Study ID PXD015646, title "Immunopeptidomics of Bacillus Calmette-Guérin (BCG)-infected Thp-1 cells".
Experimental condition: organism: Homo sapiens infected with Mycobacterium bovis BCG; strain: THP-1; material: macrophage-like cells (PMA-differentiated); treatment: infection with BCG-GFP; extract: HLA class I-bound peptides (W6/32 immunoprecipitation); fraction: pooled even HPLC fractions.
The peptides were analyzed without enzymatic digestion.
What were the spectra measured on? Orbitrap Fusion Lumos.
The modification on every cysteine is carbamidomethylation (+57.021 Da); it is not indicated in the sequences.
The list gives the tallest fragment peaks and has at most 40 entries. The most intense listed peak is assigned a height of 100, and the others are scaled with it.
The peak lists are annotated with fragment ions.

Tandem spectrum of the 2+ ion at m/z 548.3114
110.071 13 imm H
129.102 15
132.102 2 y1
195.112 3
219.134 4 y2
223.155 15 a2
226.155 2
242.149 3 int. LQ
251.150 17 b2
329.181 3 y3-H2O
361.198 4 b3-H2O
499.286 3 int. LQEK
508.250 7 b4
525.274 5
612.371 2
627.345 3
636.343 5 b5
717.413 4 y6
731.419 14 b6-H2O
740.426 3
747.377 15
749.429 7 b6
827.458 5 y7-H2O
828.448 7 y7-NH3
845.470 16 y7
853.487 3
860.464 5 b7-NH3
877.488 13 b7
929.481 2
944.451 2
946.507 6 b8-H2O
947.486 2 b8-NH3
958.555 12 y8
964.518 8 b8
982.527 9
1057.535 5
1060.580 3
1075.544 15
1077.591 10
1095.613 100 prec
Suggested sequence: HLQEKLQSL (99%)
Intensity explained: 74%
Bonds covered: 8 of 8
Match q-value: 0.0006
Protein: Centromere protein F (CENPF, P49454)
Measured neutral mass: 1094.608 Da